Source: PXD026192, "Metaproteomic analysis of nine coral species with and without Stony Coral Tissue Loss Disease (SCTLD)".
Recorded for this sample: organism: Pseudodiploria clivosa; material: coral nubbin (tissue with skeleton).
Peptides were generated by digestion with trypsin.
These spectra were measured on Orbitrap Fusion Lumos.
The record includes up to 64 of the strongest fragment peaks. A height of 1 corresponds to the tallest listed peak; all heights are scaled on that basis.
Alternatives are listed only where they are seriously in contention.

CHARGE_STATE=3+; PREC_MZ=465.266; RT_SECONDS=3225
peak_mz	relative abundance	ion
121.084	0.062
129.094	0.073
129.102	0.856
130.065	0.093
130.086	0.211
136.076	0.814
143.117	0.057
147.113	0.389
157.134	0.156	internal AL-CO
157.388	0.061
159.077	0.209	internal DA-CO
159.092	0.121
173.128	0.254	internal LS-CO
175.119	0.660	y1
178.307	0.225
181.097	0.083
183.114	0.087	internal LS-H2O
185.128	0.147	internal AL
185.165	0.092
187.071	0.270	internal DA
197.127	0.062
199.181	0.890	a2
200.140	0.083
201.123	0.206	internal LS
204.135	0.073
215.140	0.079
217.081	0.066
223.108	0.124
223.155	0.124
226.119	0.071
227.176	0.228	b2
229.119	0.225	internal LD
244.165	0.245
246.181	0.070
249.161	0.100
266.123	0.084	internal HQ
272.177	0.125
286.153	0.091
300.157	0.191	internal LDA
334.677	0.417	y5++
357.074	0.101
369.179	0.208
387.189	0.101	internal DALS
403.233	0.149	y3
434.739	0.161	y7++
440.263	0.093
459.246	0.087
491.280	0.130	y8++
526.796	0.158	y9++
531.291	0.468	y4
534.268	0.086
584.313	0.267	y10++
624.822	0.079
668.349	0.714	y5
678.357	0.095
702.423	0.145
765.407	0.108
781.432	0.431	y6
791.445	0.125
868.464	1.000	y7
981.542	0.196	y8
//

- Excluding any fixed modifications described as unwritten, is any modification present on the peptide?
  Yes, as follows: deamidation on N11.

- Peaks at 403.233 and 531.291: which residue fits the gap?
  The peaks are 128.058 apart, matching glutamine (Q) with residue mass 128.059.

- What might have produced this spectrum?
  LLDALSLHQLN[Deamidated]R (prob. 0.98)

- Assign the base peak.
  For m/z 868.464, the assignment is y7: the last 7 residues (SLHQLNR), charge 1+.

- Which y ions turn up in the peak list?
  y1, y3, y4, y5, y6, y7, y8, y9 and y10.

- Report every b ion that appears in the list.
  b2.

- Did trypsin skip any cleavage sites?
  Count: 0.